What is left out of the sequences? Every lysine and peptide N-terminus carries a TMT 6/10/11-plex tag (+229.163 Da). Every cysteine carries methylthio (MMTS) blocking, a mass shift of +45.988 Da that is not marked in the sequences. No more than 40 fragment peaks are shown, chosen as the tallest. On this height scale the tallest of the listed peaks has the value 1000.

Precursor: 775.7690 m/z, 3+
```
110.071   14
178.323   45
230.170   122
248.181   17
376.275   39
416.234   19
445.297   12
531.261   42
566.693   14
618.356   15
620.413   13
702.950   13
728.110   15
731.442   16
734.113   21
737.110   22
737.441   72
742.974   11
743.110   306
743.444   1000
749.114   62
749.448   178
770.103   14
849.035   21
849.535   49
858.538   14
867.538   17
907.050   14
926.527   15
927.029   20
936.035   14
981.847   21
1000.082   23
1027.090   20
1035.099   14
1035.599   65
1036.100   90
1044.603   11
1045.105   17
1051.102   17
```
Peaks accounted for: [(376.275, "y1 +K"), (416.234, "b2 +AD"), (531.261, "b3 +D"), (445.297, "y2-H3PO4"), (620.413, "y7-H3PO4++"), (849.035, "y11-H3PO4++"), (926.527, "b13-H3PO4++"), (743.110, "precursor-H3PO4+++"), (770.103, "precursor-NH3+++"), (230.170, "whole tag"), (927.029, "b13-H3PO4++ isotope")]
Best candidate: ADDGRPFPQVIKS[Phospho]K
Est. probability: 0.90
Modified residues: phosphorylation on S13
Chemical formula: C93[13C]12H173N23[15N]3O30P
Calculated mass: 2324.2862 Da
Cleavages seen: 3 of 13
Neutral mass: 2324.285 Da
Order taken from the database: A1-D2, G4-S13

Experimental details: The sample was obtained from Mus musculus. Enzymatic digestion was performed using trypsin. Instrument: Orbitrap Fusion Lumos.